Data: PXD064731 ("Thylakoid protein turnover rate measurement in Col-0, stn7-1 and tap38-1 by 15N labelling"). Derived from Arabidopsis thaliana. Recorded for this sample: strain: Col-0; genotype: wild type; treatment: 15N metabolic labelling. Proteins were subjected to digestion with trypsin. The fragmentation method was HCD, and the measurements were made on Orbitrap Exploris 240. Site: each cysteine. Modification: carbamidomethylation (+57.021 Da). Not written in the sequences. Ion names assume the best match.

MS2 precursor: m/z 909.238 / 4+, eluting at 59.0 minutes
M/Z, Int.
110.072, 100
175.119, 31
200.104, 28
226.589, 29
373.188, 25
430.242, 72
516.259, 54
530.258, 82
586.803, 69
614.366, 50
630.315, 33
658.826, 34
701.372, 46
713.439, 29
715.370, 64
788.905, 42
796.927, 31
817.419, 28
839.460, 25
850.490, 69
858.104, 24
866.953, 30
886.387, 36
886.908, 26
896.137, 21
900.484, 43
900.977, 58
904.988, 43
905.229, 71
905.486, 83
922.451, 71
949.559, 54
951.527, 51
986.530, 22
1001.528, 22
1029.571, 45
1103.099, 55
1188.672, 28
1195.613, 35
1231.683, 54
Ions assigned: 175.119 y1+ +R; 430.242 y4+ +PAS; 614.366 y6+ +AI; 713.439 y7+ +V; 850.490 y8+ +H; 949.559 y9+ +V; 951.527 y18++; 1029.571 y20++ +GV; 1103.099 y21++ +F; 1231.683 y24++ +SGL; 922.451 b8+; 530.258 b9++ +H; 586.803 b10++ +L; 630.315 b11++ +S; 658.826 b12++ +G; 715.370 b13++ +L; 788.905 b14++ +F; 817.419 b15++ +G; 866.953 b16++ +V; 858.104 b24+++; 1001.528 b19-H2O++; 904.988 precursor-NH3++++; 110.072 imm. H
Putative peptide: NAESRLNHHLSGLFGVSSLAWTGHLVHVAIPASR, probability 90%
Calculated mass: 3632.9077 Da | Bond coverage: 16 of 33